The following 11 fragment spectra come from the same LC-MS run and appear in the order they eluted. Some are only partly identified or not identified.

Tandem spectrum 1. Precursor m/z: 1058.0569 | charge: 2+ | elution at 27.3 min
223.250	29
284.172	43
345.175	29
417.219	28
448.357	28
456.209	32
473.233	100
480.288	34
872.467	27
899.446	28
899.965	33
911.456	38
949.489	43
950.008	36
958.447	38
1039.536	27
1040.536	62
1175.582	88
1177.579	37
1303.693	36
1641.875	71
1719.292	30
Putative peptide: TDKQPLQKPSHC(+57.02)TIYVAK as its M+1 isotope 0.90
Source protein: Leucine--tRNA ligase, cytoplasmic (LARS1, Q9P2J5)
Protein's organism: Homo sapiens
Measured neutral mass: 2114.099 Da (M+1 peak)
Identified fragments:
345.175	b3
456.209	b4-17
473.233	b4
899.446	b15^2
1175.582	y10
1641.875	y14

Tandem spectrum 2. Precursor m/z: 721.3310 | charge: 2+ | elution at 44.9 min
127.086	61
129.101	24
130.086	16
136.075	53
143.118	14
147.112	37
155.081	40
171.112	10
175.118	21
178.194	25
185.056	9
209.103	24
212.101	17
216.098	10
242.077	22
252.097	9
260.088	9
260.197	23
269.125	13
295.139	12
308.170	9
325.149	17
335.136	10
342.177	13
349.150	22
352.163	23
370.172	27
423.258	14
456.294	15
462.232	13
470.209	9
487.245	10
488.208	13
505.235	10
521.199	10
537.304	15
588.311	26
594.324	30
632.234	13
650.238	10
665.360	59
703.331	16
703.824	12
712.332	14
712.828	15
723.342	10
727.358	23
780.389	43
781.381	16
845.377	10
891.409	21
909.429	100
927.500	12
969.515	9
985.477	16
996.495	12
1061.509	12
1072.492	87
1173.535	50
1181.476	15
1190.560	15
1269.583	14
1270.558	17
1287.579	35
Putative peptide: GPNTYEDAGNYIK 0.99
Source protein: Guanine nucleotide-binding protein G(t) subunit alpha-1 (GNAT1, P11488)
Protein's organism: Homo sapiens
Measured neutral mass: 1440.647 Da
Identified fragments:
127.086	a2
129.101	y1-18
130.086	y1-17
136.075	immonium Y
147.112	y1
155.081	b2
212.101	int(PN)
216.098	int(NT)
252.097	b3-17
260.197	y2
269.125	b3
335.136	int(GNY)
342.177	a4
352.163	b4-18
370.172	b4
423.258	y3
537.304	y4
594.324	y5
665.360	y6
712.332	p-18^2
712.828	p-17^2
780.389	y7
891.409	y8-18
909.429	y8
1072.492	y9
1173.535	y10
1269.583	y11-18
1270.558	y11-17
1287.579	y11

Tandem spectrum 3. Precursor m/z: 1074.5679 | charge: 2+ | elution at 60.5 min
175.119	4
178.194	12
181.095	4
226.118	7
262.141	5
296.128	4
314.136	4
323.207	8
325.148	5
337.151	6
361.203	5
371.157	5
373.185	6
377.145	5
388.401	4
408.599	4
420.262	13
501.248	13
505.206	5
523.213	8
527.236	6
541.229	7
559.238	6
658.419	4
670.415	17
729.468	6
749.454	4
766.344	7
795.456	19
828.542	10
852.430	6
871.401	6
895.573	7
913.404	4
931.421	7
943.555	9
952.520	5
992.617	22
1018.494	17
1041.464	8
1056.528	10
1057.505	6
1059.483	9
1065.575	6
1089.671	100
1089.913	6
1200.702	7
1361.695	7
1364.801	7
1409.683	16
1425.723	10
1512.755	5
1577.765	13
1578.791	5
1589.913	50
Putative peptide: STGPSEPGAFQPPPKPVIVDK 0.90
Source protein: Large ribosomal subunit protein bL19m (MRPL19, P49406)
Protein's organism: Homo sapiens
Measured neutral mass: 2147.121 Da
Identified fragments:
226.118	int(QP)
262.141	y2
296.128	int(PSE-18)
314.136	int(PSE)
323.207	int(PPK)
325.148	b4-18
371.157	int(GPSE)
420.262	int(PPPK)
501.248	int(PGAFQ)
541.229	b6-18
559.238	b6
670.415	y6
766.344	b9-18
795.456	y15^2
895.573	y8
913.404	b10-18
931.421	b10
992.617	y9
1041.464	b11-18
1059.483	b11
1065.575	p-18^2
1089.671	y10
1200.702	y11-17
1364.801	y12
1589.913	y15

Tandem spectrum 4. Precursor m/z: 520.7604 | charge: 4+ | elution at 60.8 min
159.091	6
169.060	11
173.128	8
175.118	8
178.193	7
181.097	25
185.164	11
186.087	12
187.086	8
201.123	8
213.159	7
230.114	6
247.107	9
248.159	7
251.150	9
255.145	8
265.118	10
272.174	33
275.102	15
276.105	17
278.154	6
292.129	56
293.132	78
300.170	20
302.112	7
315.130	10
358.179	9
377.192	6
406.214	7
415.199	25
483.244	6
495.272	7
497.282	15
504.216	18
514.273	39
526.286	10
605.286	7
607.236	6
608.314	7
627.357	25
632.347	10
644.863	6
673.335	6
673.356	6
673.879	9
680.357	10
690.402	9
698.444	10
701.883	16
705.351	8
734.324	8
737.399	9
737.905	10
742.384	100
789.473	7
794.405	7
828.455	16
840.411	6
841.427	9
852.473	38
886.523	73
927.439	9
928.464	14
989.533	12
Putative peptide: GQEYEAGGSVIHPLNLHMK 0.90
Source protein: Prenylcysteine oxidase 1 (PCYOX1, Q9UHG3)
Protein's organism: Homo sapiens
Measured neutral mass: 2079.012 Da
Identified fragments:
169.060	b2-17
186.087	b2
278.154	y2
315.130	b3
495.272	y8^2
607.236	b5
644.863	y11^2
701.883	y13^2
737.399	y14^2
737.905	y14^2+i
852.473	y7
989.533	y8

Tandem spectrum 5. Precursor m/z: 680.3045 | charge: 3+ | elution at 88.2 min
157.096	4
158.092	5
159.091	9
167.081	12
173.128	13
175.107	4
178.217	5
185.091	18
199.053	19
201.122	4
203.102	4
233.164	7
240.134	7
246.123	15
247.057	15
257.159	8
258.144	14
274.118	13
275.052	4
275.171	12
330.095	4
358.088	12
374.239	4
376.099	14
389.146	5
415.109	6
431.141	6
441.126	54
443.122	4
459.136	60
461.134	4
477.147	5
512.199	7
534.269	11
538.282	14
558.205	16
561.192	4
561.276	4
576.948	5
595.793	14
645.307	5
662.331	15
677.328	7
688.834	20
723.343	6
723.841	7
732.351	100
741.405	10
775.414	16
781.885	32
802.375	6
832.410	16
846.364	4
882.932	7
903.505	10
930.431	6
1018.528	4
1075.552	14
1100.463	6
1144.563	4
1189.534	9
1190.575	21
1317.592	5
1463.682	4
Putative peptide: C(+39.99)MTTVSWDGDKLQC(+57.02)VQK 0.75; another sequence or form 0.25
Measured neutral mass: 2037.892 Da
Identified fragments:
159.091	immonium W
173.128	int(TV-28)
175.107	int(TT-28)
185.091	int(TT-18)
201.122	int(TV)
203.102	int(TT)
246.123	int(SW-28)
247.057	a2
257.159	y2-18
258.144	y2-17
274.118	int(SW)
275.052	b2
275.171	y2
358.088	b3-18
374.239	y3
376.099	b3
389.146	int(SWD)
459.136	b4-18
477.147	b4
534.269	y4
538.282	y9^2
558.205	b5-18
595.793	y10^2
645.307	y5-17
662.331	y5
688.834	y11^2
723.343	y12-18^2
723.841	y12-17^2
732.351	y12^2
775.414	y6
781.885	y13^2
832.410	y14^2
882.932	y15^2
903.505	y7
1018.528	y8
1075.552	y9
1190.575	y10
1463.682	y12

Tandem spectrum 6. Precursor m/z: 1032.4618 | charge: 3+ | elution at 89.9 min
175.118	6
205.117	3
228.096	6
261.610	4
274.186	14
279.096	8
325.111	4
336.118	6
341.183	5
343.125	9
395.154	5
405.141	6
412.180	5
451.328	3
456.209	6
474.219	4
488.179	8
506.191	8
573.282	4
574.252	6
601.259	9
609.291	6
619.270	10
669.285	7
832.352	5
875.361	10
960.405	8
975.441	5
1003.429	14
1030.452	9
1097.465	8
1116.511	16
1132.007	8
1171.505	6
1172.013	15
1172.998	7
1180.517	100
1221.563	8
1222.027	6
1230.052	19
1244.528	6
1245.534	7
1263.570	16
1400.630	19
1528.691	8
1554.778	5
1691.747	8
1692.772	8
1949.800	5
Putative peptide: YDGSTIVPGEQGAEYQHFIQQC(+57.02)TDD(-18.01)VR 0.35; YDGSTIVPGEQGAEYQHFIQQC(+57.02)TD(-18.01)DVR 0.35; YDGSTIVPGEQGAEYQHFIQQC(+57.02)T(-18.01)DDVR 0.15
Positional isomers that this scan does not fully resolve.
Source protein: Coactosin-like protein (COTL1, Q14019)
Protein's organism: Homo sapiens
Measured neutral mass: 3094.364 Da
Identified fragments (top candidate):
175.118	y1
274.186	y2
279.096	b2
336.118	b3
405.141	b4-18
412.180	int(PGEQ)
506.191	b5-18
619.270	b6-18
875.361	y7
1003.429	y8
1030.452	y17-17^2
1116.511	y9
1171.505	y20-18^2
1172.013	y20-17^2
1180.517	y20^2
1230.052	y21^2
1263.570	y10
1400.630	y11
1528.691	y12
1691.747	y13

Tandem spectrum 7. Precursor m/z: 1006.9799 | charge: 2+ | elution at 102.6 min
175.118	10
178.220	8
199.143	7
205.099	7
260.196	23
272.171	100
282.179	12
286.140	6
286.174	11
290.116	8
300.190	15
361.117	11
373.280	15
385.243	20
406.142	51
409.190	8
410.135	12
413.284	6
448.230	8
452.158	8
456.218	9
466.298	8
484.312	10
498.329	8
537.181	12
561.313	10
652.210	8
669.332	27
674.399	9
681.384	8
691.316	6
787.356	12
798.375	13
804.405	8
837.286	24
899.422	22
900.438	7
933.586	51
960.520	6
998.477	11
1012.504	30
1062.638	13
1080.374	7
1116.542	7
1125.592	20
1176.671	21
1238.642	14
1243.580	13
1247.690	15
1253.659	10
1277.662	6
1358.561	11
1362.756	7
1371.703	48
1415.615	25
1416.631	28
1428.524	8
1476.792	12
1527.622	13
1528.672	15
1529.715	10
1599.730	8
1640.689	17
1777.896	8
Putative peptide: C(+39.99)VYMDNANEPHNVIILK 0.70; another sequence or form 0.30
Measured neutral mass: 2011.945 Da
Identified fragments:
260.196	y2
361.117	int(MDN)
373.280	y3
406.142	b3
410.135	int(YMD)
448.230	int(PHNV)
537.181	b4
561.313	int(PHNVI)
652.210	b5
674.399	int(PHNVII)
681.384	y12^2
804.405	y14^2
837.286	b7
933.586	y8
998.477	p-17^2
1062.638	y9
1080.374	b9
1176.671	y10
1247.690	y11
1428.524	b12
1476.792	y13
1640.689	b14

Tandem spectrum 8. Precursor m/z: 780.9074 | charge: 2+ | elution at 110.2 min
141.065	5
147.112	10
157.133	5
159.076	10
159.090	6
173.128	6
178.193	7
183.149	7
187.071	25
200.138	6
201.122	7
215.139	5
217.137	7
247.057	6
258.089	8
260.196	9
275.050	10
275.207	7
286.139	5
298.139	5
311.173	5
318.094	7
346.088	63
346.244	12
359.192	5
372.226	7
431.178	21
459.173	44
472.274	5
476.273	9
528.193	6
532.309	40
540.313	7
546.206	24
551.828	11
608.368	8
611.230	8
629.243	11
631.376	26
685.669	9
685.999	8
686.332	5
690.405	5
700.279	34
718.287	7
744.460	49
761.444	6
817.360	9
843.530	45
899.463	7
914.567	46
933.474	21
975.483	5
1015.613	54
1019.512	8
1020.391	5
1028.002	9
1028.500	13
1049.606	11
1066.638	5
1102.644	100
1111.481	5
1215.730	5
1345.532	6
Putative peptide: C(+39.99)MALSTAVLVGEAKK 0.75; another sequence or form 0.25
Measured neutral mass: 1559.800 Da
Identified fragments:
147.112	y1
159.076	int(GE-28)
173.128	int(LS-28)
187.071	int(GE)
200.138	int(AK)
201.122	int(LS)
247.057	a2
275.050	b2
275.207	y2
286.139	int(VGE)
318.094	a3
346.088	b3
346.244	y3
359.192	int(STAV)
431.178	a4
459.173	b4
528.193	b5-18
532.309	y5
546.206	b5
551.828	y11^2
608.368	y12^2
629.243	b6-18
631.376	y6
700.279	b7-18
718.287	b7
744.460	y7
817.360	b8
843.530	y8
914.567	y9
1015.613	y10
1102.644	y11
1215.730	y12

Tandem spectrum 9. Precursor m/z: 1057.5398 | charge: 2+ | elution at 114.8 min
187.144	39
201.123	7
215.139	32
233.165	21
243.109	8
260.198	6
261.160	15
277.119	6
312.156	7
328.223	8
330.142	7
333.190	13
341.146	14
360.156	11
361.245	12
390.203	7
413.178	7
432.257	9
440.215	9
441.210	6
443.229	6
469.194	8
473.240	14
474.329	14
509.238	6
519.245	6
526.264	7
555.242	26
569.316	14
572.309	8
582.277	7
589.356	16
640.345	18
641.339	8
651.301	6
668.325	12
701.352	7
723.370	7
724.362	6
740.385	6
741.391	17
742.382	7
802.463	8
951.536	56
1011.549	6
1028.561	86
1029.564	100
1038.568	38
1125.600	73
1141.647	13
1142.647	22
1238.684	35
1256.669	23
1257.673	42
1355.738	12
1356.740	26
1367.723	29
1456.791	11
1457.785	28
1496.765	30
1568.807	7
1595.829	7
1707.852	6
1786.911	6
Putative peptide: LFET(+27.99)VEELSSPLTAHVTGR 0.90
Source protein: Retinoid isomerohydrolase (RPE65, Q16518)
Protein's organism: Homo sapiens
Measured neutral mass: 2113.065 Da
Identified fragments:
233.165	a2
261.160	b2
333.190	y3
390.203	b3
432.257	y4
519.245	b4
569.316	y5
640.345	y6
741.391	y7
951.536	y9
1038.568	y10
1125.600	y11
1238.684	y12
1367.723	y13
1496.765	y14
1595.829	y15
1707.852	y16-17

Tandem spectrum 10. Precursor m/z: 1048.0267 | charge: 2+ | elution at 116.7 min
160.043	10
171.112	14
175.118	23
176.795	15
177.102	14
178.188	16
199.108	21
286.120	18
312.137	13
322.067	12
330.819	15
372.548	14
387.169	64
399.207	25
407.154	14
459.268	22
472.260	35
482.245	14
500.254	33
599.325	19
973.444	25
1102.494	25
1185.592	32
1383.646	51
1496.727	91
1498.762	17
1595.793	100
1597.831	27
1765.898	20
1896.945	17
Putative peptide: TPMGIVLD(-18.01)ALEQQEEGINR 0.80; another sequence or form 0.20
Measured neutral mass: 2094.039 Da
Identified fragments:
171.112	a2
175.118	y1
199.108	b2
286.120	int(PMG)
312.137	b3-18
387.169	b4
399.207	int(PMGI)
459.268	y4
472.260	a5
482.245	b5-18
500.254	b5
599.325	b6
1102.494	y9
1383.646	y12
1496.727	y13
1595.793	y14
1765.898	y16
1896.945	y17

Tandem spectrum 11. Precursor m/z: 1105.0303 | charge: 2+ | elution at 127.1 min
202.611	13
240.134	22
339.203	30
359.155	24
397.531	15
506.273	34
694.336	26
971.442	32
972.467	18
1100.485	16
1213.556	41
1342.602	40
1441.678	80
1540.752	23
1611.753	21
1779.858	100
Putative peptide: TEQAPAAVVELENYGMPFSR 0.99
Source protein: Succinate dehydrogenase [ubiquinone] flavoprotein subunit, mitochondrial (SDHA, P31040)
Protein's organism: Homo sapiens
Measured neutral mass: 2208.046 Da
Identified fragments:
240.134	int(APA)
339.203	int(PAAV)
359.155	b3
506.273	y4
694.336	y6
971.442	y8
1100.485	y9
1213.556	y10
1342.602	y11
1441.678	y12
1540.752	y13
1779.858	y16

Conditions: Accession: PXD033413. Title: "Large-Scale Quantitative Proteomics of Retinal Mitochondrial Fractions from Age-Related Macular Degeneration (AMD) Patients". The material is from Homo sapiens. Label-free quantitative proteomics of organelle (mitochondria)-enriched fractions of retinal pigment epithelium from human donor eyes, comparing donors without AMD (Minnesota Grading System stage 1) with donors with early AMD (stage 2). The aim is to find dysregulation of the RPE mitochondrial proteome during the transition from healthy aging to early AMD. Recorded for this sample: material: retinal pigment epithelium, organelle-enriched fraction; clinical group: early AMD (Minnesota Grading System stage 2). Digestion protease: trypsin. Mass spectrometer: Orbitrap Fusion Lumos.